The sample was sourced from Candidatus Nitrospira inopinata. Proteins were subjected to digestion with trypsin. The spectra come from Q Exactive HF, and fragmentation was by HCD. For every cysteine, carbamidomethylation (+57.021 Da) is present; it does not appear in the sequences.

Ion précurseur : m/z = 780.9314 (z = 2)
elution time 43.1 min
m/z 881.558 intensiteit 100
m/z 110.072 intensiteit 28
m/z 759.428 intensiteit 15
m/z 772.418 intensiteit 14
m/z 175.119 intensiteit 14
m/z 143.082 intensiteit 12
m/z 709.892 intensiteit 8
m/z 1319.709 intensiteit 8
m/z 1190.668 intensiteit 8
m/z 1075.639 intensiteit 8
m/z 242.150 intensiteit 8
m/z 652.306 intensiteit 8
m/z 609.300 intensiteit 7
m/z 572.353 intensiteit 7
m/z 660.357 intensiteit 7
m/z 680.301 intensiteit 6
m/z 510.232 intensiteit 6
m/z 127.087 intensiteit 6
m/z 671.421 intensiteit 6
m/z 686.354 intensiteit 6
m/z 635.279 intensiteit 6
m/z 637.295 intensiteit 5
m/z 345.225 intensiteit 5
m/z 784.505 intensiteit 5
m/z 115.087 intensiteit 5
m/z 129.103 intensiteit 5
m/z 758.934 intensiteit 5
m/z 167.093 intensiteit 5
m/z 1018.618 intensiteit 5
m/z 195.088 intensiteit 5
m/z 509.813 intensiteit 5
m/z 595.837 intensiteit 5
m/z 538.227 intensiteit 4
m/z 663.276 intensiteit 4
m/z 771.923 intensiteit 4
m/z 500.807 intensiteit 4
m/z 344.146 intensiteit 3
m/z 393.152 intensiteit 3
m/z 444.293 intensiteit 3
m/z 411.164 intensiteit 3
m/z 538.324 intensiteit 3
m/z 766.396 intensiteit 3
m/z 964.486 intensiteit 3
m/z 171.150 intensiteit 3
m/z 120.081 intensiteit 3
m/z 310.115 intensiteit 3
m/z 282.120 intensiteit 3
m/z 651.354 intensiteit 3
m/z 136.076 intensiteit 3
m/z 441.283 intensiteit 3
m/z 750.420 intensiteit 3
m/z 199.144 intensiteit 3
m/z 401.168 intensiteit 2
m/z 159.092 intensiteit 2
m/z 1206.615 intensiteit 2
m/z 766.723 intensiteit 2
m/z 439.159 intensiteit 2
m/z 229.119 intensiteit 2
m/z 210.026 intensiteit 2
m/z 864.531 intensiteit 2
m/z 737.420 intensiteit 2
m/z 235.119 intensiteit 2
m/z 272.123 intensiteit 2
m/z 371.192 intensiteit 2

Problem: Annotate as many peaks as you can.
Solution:
175.119 y1 +R
345.225 y3 +GI
444.293 y4 +V
572.353 y5 +Q
671.421 y6 +V
784.505 y7 +L
881.558 y8 +P
441.283 y8++
1018.618 y9 +H
509.813 y9++
1075.639 y10 +G
538.324 y10++
1190.668 y11 +D
595.837 y11++
1319.709 y12 +E
660.357 y12++
709.892 y13++ +V
143.082 b1 +(carb)-V
242.150 b2 +V
371.192 b3 +E
680.301 b6 +DGH
864.531 y8-NH3
651.354 y12-H2O++
115.087 a1
652.306 a6
771.923 precursor-H2O++
772.418 precursor-NH3++
167.093 internal GH-CO
195.088 internal GH
229.119 internal VE
235.119 internal HP
310.115 internal DGH
344.146 internal VED
401.168 internal VEDG
439.159 internal EDGH
110.072 imm(H)

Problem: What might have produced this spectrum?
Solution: (carb)-VVEDGHPLVQVGIR - 90%